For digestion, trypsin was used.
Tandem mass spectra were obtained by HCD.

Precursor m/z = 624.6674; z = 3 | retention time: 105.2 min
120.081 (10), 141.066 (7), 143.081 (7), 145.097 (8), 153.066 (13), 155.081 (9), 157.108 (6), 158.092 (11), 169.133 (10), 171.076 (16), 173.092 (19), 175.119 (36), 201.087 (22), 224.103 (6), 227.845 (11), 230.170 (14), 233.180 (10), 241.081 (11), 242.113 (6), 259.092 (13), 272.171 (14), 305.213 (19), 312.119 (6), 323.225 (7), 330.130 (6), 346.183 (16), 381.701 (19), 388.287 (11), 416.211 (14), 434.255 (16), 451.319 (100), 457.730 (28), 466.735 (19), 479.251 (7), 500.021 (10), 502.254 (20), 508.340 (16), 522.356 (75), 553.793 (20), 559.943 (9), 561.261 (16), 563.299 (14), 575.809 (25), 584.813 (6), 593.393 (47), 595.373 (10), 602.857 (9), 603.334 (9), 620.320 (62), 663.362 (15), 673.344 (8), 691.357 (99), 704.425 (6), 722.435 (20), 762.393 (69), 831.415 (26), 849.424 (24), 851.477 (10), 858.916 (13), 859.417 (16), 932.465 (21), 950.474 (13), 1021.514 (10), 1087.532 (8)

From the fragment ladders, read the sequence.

The precursor's neutral mass is 1870.980 Da, given m/z 624.6674 and charge 3+.

y series, C-terminal residue first, counted from water plus a proton (19.018):
y1 451.319: +432.301 = K(+304.21)
y2 522.356: +71.037 = A
y3 593.393: +71.037 = A
y4 722.435: +129.042 = E
y5 851.477: +129.042 = E
MH+ - last y ion: 1020.51 = a gap, not read here

b series, reading in from the N-terminus, initial value a proton (1.007):
b1 434.255: +433.248 = E with the terminal +304.21
b2 563.299: +129.044 = E
b3 620.320: +57.021 = G
b4 691.357: +71.037 = A
b5 762.393: +71.036 = A
b6 849.424: +87.031 = S
b7 950.474: +101.050 = T
b8 1021.514: +71.040 = A

The assignment is [+304.2071]-EEGAASTAEEAAK[+304.2071], and calculation gives its mass as 1870.977 Da.

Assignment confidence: high
Fragment assignments: 143.08 is int. AA | 145.10 is int. TA-CO | 155.08 is int. TA-H2O | 173.09 is int. TA | 201.09 is int. AE | 241.08 is int. EE-H2O | 259.09 is int. EE | 305.21 is tag ion | 312.12 is int. AEE-H2O | 330.13 is int. AEE | 434.26 is b1 | 451.32 is y1 | 522.36 is y2 | 563.30 is b2 | 593.39 is y3 | 620.32 is b3 | 663.36 is a4 | 673.34 is b4-H2O | 691.36 is b4 | 704.43 is y4-H2O | 722.44 is y4 | 762.39 is b5 | 831.42 is b6-H2O | 849.42 is b6 | 851.48 is y5 | 932.47 is b7-H2O | 950.47 is b7 | 1021.51 is b8